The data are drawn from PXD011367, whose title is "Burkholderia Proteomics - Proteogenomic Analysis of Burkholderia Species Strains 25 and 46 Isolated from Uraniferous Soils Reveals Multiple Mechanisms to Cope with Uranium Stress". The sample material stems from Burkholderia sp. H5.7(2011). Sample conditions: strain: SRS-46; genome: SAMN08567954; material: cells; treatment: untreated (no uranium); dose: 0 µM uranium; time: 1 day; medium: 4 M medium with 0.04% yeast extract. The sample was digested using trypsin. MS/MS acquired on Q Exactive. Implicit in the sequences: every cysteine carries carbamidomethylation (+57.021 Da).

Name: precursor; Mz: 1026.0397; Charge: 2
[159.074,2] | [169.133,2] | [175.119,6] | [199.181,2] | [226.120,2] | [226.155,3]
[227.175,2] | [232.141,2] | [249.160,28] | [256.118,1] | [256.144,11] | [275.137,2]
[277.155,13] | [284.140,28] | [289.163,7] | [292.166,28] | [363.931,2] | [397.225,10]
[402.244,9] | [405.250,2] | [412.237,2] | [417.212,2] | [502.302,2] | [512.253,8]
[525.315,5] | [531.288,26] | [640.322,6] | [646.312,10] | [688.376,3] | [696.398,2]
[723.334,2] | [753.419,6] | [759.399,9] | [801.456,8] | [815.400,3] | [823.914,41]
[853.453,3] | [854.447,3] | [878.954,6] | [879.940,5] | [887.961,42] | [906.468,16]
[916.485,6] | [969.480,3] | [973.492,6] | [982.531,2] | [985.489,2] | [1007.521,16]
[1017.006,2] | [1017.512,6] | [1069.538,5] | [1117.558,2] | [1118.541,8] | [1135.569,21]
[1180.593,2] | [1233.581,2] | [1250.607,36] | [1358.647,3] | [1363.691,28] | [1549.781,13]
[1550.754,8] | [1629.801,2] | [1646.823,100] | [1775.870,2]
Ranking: {"IYKPWLDQTFIDELGGR": 0.99}
Modified residues: none
Molecular formula: C96H143N23O27
Calculated mass: 2050.0524 Da
Mass error: +6.1 ppm
Intensity explained: 88%
Backbone bonds with an ion: 16 of 16
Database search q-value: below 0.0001
Residues whose order the peaks leave open: none
Identified fragments: {"y1": 175.119, "y2": 232.141, "y3": 289.163, "y4": 402.244, "y5": 531.288, "y6": 646.312, "y7": 759.399, "y8": 906.468, "y9": 1007.521, "y10": 1135.569, "y11": 1250.607, "y12": 1363.691, "y13": 1549.781, "y14": 1646.823, "y14²⁺": 823.914, "y15²⁺": 887.961, "y16²⁺": 969.480, "b2": 277.155, "b3": 405.250, "b4": 502.302, "b5": 688.376, "b6": 801.456, "b7": 916.485, "y10-H2O": 1117.558, "y10-NH3": 1118.541, "y11-NH3": 1233.581, "y14-NH3": 1629.801, "y14-NH3²⁺": 815.400, "y15-H2O²⁺": 878.954, "a2": 249.160, "precursor-NH3²⁺": 1017.512, "int. KP": 226.155, "int. PW-CO": 256.144, "int. PW": 284.140, "int. YK": 292.166, "int. PWL": 397.225, "int. KPW": 412.237, "int. PWLD": 512.253, "int. KPWL": 525.315}